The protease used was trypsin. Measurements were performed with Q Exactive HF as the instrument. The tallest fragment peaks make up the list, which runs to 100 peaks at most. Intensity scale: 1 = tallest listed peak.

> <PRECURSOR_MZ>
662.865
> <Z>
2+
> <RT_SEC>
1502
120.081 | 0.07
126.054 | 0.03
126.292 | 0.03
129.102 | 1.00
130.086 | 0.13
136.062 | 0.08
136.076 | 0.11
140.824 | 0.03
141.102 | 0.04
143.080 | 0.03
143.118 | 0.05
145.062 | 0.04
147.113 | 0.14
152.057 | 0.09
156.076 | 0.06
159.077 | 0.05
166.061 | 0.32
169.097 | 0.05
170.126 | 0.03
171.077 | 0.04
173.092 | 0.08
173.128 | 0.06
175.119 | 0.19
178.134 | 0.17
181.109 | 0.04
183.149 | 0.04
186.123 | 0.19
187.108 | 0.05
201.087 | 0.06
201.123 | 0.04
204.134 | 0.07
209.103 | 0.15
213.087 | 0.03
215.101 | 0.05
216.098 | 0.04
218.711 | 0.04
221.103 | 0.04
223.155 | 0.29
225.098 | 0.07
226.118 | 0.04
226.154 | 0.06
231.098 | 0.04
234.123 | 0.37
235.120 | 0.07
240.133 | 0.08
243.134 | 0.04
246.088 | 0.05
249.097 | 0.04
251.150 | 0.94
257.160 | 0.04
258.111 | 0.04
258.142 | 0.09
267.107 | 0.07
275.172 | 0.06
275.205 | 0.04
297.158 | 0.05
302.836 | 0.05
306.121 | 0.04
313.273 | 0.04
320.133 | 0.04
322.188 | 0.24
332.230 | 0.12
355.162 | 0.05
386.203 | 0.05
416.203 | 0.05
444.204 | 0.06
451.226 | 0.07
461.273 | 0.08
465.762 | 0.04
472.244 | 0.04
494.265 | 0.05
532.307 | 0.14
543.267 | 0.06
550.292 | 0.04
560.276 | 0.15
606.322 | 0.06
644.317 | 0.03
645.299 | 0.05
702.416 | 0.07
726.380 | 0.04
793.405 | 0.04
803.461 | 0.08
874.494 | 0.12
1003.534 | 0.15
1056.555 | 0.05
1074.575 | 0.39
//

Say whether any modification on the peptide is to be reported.
Negative.

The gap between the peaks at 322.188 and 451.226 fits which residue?
Gap 129.038: glutamate (E), residue mass 129.043.

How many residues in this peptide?
Length: 13 residues.

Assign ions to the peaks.
ion	m/z
y1	147.11
y2	275.21
y3	332.23
y4	461.27
y5	532.31
y7	702.42
y8	803.46
y9	874.49
y10	1003.53
y11	1074.58
y12²⁺	606.32
b2	251.15
b3	322.19
b4	451.23
b8	793.41
y1-H2O	129.10
y1-NH3	130.09
y11-H2O	1056.56
a2	223.16
int. AEGK	386.20

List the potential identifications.
LHAEATAVAEGKK
Probability correct: 99%
Alternatives: none in contention

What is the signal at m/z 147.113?
m/z 147.113 is identified as y1, representing the last residue (K), charge 1+.